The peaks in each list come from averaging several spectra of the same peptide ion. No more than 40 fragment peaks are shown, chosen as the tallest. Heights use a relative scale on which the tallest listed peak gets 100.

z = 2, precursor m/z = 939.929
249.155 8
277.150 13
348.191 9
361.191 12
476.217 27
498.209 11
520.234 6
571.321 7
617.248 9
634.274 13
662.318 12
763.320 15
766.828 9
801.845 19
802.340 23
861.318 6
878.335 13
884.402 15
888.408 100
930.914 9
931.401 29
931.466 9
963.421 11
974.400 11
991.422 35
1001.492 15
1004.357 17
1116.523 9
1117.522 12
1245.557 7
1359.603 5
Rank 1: YLAGDNEDLPESVDWR
Confidence: almost certain, 99%
Mods: none
Monoisotopic mass: 1877.8432 Da
Matched intensity: 86%
Cleavages seen: 10 of 15
Stretches of unproven order: Y1-L2, G4-D5, P10-E11, S12-V13, W15-R16
Explained peaks:
ion	m/z
a2	249.16
b2	277.15
b3	348.19
y2	361.19
y3	476.22
b5	520.23
b6-NH3	617.25
b6	634.27
y5	662.32
b7	763.32
y14++	801.85
y14++ M+1	802.34
b8-NH3	861.32
b8	878.34
y7	888.41
p-H2O++	930.91
p-NH3++	931.40
a9	963.42
b9-NH3	974.40
b9	991.42
y8	1001.49
y9	1116.52
y9 M+1	1117.52
y10	1245.56
y11	1359.60

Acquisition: The sample derives from Zea mays. Method used for fragmentation: CID.